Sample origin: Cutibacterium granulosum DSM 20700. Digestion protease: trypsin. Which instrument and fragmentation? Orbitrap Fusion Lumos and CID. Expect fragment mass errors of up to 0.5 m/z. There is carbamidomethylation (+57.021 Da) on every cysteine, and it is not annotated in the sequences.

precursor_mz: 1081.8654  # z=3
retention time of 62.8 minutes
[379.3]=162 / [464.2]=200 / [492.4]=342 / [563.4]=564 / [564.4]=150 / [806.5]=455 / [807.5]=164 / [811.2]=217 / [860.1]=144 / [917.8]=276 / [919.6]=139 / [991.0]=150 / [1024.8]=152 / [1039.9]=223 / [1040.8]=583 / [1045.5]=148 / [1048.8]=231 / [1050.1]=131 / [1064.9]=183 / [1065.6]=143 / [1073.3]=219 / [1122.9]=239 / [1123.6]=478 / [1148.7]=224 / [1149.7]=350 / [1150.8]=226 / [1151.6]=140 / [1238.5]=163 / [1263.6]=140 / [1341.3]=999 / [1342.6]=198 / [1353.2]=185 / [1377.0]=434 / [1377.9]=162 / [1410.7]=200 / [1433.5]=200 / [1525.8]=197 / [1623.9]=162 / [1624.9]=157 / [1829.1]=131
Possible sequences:
1. LGAHLAPGTTVMHEGFVN(+0.98)FN(+0.98)AGTLGASMVEGR | very likely, 85%
2. none of these | long shot, 15%
Modifications: deamidation on N18 and deamidation on N20
Chemical formula: C141H219N39O45S2
Explained intensity: 59%
Bond coverage: 10 of 31
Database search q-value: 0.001
Neutral mass: 3242.574 Da
Ions assigned:
379.3 b4
492.4 b5
563.4 b6
564.4 b6 13C
806.5 y8
807.5 y8 13C
860.1 b17++
917.8 b18++
919.6 b10 or y9
991.0 b19++
1048.8 b20++
1148.7 y12
1149.7 b12
1150.8 b12 13C
1263.6 y13
1341.3 y26++
1377.0 y27++
1410.7 y14
1433.5 y28++ or b29-H2O++
1525.8 y15
1829.1 y18